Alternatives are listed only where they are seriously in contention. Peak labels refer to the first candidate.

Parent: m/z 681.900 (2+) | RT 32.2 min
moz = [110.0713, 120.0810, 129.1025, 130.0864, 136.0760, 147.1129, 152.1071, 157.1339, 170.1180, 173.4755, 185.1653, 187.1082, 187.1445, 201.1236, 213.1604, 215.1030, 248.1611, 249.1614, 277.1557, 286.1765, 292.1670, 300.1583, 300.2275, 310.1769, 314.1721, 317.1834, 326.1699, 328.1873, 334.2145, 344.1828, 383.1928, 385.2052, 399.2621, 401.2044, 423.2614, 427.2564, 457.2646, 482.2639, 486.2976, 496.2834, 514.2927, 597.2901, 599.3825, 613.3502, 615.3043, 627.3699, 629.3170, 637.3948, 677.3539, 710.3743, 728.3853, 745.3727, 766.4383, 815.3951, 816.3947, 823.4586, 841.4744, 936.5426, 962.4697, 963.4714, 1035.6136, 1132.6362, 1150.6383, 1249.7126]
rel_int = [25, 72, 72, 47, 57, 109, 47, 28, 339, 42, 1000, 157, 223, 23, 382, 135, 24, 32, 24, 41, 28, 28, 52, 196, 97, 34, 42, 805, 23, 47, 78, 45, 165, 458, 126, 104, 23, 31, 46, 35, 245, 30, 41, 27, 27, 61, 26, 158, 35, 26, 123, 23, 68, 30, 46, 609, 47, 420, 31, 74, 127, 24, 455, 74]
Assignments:
- 147.11: y1
- 310.18: y2
- 423.26: y3
- 637.39: y4
- 766.44: y5
- 823.46: y6
- 936.54: y7
- 1035.61: y8
- 1150.64: y9
- 1249.71: y10
- 213.16: b2
- 328.19: b3
- 427.26: b4
- 129.10: y1-H2O
- 130.09: y1-NH3
- 292.17: y2-H2O
- 1132.64: y9-H2O
- 185.17: a2
- 399.26: a4
- 187.11: int. VD-CO
- 215.10: int. VD
- 249.16: int. IY-CO
- 277.16: int. IY
- 300.16: int. IGE
- 314.17: int. VDV
- 326.17: int. EK[hydroxyisobutyryl]-H2O
- 344.18: int. EK[hydroxyisobutyryl]
- 383.19: int. GEK[hydroxyisobutyryl]-H2O
- 401.20: int. GEK[hydroxyisobutyryl]
- 457.26: int. EK[hydroxyisobutyryl]I
- 514.29: int. IGEK[hydroxyisobutyryl]
- 136.08: immonium Y
Candidates, best first:
  IVDVIGEK[hydroxyisobutyryl]IYK: 90%
Modified residues: hydroxyisobutyrylation on K8 | Monoisotopic mass: 1361.7806 Da | Intensity explained: 78% | Bond coverage: 10 of 10 | Source protein: cAMP-dependent protein kinase type II-alpha regulatory subunit (Prkar2a, P12367) | Protein's organism: Mus musculus | Precursor neutral mass: 1361.785 Da | Order not fixed by the main ion series: none

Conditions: The sample analysed here came from Mus musculus. The peptides result from digestion with trypsin. The spectra come from Q Exactive Plus, and fragmentation was by HCD.